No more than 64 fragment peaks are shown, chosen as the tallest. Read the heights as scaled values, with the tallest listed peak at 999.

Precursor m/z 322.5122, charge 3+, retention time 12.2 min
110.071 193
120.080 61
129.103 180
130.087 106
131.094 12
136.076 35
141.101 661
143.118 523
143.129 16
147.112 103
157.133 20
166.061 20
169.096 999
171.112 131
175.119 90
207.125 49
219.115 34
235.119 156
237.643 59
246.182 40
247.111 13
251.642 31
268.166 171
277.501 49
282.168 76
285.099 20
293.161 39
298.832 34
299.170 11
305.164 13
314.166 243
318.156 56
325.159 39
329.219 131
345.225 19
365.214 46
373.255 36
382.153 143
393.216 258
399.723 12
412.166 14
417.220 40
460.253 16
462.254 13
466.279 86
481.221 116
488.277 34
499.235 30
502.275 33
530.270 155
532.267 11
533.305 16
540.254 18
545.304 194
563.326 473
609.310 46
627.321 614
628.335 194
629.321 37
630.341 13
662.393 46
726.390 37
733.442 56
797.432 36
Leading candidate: APAVPHM(+15.99)VK [99%]
Calculated mass: 964.5164 Da
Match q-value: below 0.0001
Identified fragments:
110.071 → Imm-H
129.103 → y1-H2O
130.087 → y1-NH3
141.101 → a2
143.118 → internal AV-CO
147.112 → y1
169.096 → b2
171.112 → internal AV
207.125 → internal PH-CO
219.115 → internal M(+15.99)V-CO
235.119 → internal PH
246.182 → y2
247.111 → internal M(+15.99)V
268.166 → internal PAV
282.168 → y5-CH4SO^2
285.099 → internal HM(+15.99)
298.832 → y8^3
314.166 → y5^2
329.219 → y3-CH4SO
365.214 → internal PAVP
382.153 → internal PHM(+15.99)
393.216 → y3
466.279 → y4-CH4SO
481.221 → internal VPHM(+15.99)
502.275 → internal PAVPH
530.270 → y4
563.326 → y5-CH4SO
627.321 → y5
662.393 → y6-CH4SO
726.390 → y6
797.432 → y7

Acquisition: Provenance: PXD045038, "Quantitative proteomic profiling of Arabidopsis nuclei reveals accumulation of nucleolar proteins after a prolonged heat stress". Organism of origin: Arabidopsis thaliana. The study asks how heat stress changes the nuclear proteome of Arabidopsis seedlings. Nuclei were isolated from 15-day-old Col-0 seedlings at 22 °C, after 37 °C for 4 h or 24 h, and after 24 h recovery at 22 °C, with three biological replicates each, and analysed by label-free quantification. Sample details: strain: Col-0; material: seedling nuclei; time: 15-day-old seedlings; medium: MS medium with 1% sucrose; extract: nuclear protein extract. Enzymatic digestion was performed using trypsin. Mass spectrometer: Q Exactive Plus.